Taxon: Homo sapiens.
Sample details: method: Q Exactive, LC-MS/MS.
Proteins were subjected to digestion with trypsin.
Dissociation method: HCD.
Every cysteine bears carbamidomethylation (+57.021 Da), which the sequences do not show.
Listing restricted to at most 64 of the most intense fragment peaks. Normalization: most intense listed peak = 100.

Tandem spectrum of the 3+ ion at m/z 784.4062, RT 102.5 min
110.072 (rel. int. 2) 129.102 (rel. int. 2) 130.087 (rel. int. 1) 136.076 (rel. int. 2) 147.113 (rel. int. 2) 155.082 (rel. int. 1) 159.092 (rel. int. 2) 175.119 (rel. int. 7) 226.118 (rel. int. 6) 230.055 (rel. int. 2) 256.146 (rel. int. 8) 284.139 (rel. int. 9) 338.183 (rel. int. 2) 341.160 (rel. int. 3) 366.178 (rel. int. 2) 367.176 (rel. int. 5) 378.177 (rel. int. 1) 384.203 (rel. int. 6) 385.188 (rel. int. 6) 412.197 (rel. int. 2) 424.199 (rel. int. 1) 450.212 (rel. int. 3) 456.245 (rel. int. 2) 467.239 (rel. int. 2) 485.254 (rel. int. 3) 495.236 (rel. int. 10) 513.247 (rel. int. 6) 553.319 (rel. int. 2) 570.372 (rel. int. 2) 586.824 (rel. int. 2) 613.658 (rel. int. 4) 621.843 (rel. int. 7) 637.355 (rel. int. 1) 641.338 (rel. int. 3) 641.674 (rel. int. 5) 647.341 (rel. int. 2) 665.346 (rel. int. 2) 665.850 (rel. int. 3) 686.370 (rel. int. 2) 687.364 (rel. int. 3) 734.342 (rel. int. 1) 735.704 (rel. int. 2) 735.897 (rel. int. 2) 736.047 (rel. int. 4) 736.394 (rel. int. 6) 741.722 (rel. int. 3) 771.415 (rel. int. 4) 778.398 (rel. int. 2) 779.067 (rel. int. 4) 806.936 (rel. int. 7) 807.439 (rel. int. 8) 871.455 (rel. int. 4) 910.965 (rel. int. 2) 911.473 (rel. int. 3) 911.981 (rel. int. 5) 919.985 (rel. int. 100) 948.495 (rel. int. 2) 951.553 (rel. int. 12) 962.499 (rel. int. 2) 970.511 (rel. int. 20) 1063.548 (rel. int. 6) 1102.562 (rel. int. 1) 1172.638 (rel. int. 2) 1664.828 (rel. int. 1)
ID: AGPWTPEAAVEHPEAVRQLHR, 99%
Mods: none
Formula: C104H159N33O30
Monoisotopic mass: 2350.1931 Da
Explained intensity: 75%
Protein: Betaine--homocysteine S-methyltransferase 1 (BHMT, Q93088)
Precursor neutral mass: 2350.197 Da
Interpreted peaks: imm. H 110.072 | int(GP) 155.082 | imm. W 159.092 | y(1) 175.119 | b(3) 226.118 | int(PW-CO) 256.146 | int(PW) 284.139 | int(GPW) 341.160 | int(VEH) 366.178 | int(PWT-H2O) 367.176 | a(4) 384.203 | int(PWT) 385.188 | b(4) 412.197 | a(5) 485.254 | b(5)-H2O 495.236 | b(5) 513.247 | y(4) 553.319 | y(10)^2 621.843 | y(11)^2 686.370 | y(12)^2 735.897 | y(19)^3 741.722 | y(13)^2 771.415 | p-H2O^3 778.398 | y(14)^2 806.936 | y(14)^2+i 807.439 | y(15)^2 871.455 | y(16)-H2O^2 910.965 | y(16)-NH3^2 911.473 | y(16)-NH3^2+i 911.981 | y(16)^2 919.985 | y(17)^2 970.511 | y(18)^2 1063.548